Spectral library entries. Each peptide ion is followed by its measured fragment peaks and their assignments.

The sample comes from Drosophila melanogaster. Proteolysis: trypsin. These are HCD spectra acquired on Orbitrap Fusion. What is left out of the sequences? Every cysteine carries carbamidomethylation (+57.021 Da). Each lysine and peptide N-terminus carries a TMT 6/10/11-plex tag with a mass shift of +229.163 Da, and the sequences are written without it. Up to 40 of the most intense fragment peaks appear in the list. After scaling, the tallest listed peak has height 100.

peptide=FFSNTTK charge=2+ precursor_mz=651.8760
110.071, 7;
120.081, 9 imm F;
173.149, 7;
175.119, 5;
175.156, 4;
186.153, 4;
188.159, 9;
227.958, 12;
230.169, 100 tag ion;
248.181, 4;
349.243, 22 a1;
376.275, 29 y1;
377.238, 24 b1;
473.327, 4;
474.332, 4;
477.323, 14 y2;
496.313, 7 a2;
524.306, 17 b2;
574.305, 4;
578.370, 11 y3;
583.342, 4 a3;
611.338, 10 b3;
629.864, 4;
675.387, 4 y4-17;
692.414, 8 y4;
697.388, 4 a4;
725.381, 12 b4;
779.445, 18 y5;
798.435, 7 a5;
826.430, 8 b5;
926.512, 19 y6;
927.475, 4 b6;
945.488, 8;
1073.582, 7;
1128.589, 5;
1130.603, 4;
1144.614, 25;
1145.615, 31;
1147.622, 14;
1148.622, 16
Chance of being right: 0.99

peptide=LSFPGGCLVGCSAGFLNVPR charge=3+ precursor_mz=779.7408
120.081, 55 imm F;
133.043, 56 imm C(cam);
136.075, 93;
159.092, 27;
175.119, 35 y1;
197.128, 21 int. VP;
227.965, 49;
229.129, 20;
230.170, 95 tag ion;
255.144, 31 y2-17;
272.171, 61 y2;
290.080, 20;
312.699, 56;
315.260, 25 a1;
343.254, 30 b1;
371.239, 20 y3;
376.276, 49;
376.733, 60;
430.286, 26 b2;
468.258, 22 y4-17;
473.329, 45;
559.345, 21 b3-18;
577.307, 23;
577.354, 90 b3;
598.367, 23 y5;
751.455, 51;
764.436, 19;
788.452, 44 b6;
802.455, 40 y7;
857.473, 44;
914.522, 28;
915.523, 37;
920.484, 26 a7;
948.481, 100 b7;
960.526, 37 y9;
1061.568, 33 b8;
1120.562, 20 y10;
1177.575, 82 y11;
1614.112, 22;
2182.484, 20
Chance of being right: 0.99

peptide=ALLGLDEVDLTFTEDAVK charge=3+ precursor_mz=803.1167
120.081, 59 imm F;
136.076, 16;
175.119, 25;
201.123, 16;
227.961, 47;
230.170, 51 tag ion;
245.076, 36 int. DE;
312.154, 16;
345.197, 12;
376.275, 100 y1;
414.292, 23 b2;
457.760, 13;
470.767, 55;
475.344, 47 y2;
493.278, 63;
527.374, 27 b3;
534.797, 16;
545.275, 39;
546.381, 40 y3;
548.795, 16;
584.396, 53 b4;
612.825, 19;
658.361, 49;
661.408, 35 y4;
679.352, 36;
690.404, 12;
697.479, 46 b5;
757.432, 23;
790.450, 18 y5;
794.378, 13;
812.506, 79 b6;
891.496, 30 y6;
895.428, 27;
941.549, 75 b7;
1008.510, 19;
1038.568, 12 y7;
1040.616, 17 b8;
1079.544, 21;
1155.645, 59 b9;
1207.606, 29
Chance of being right: 0.99

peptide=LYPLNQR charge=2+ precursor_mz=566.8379
110.071, 19;
112.087, 7 imm R-17;
120.081, 15;
124.087, 14;
133.043, 9;
136.076, 28 imm Y;
158.092, 15 y1-17;
175.119, 41 y1;
176.160, 10;
188.159, 13;
227.958, 10;
230.170, 100 tag ion;
315.259, 17 a1;
343.254, 29 b1;
376.276, 20;
393.234, 7;
442.248, 13;
470.758, 11;
478.323, 7 a2;
506.317, 42 b2;
521.291, 16;
534.839, 27;
610.330, 12 y5-17;
621.359, 7;
627.357, 16 y5;
627.399, 7;
656.359, 8;
684.356, 8;
685.358, 11;
716.455, 7 b4;
790.419, 13 y6;
903.505, 9;
974.458, 14;
974.543, 15;
974.607, 11;
975.542, 22;
977.466, 8;
977.551, 9;
978.548, 12;
978.615, 11
Chance of being right: 0.95

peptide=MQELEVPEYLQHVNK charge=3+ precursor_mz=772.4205
110.071, 62 imm H;
120.081, 19;
133.043, 18;
136.075, 44 imm Y;
181.097, 15;
199.108, 20 int. PE-28;
209.139, 12 int. HV-28;
212.103, 22;
227.102, 36 int. PE;
227.962, 19;
230.170, 76 tag ion;
237.134, 13 int. HV;
301.207, 9;
361.211, 15 b1;
363.726, 17 y4(2+);
376.275, 44 y1;
390.166, 18 int. PEY;
477.323, 19;
489.268, 9 b2;
490.318, 63 y2;
589.386, 38 y3;
597.356, 22;
618.311, 41 b3;
623.337, 9;
707.888, 22;
719.448, 17;
726.446, 37 y4;
729.392, 12;
731.394, 26 b4;
757.386, 42;
837.479, 10 y5-17;
854.503, 10 y5;
860.437, 100 b5;
931.510, 9 a6;
937.522, 12;
959.505, 63 b6;
968.482, 15;
1185.599, 15 b8;
1186.601, 15 b8+i;
1349.660, 14
Chance of being right: 0.99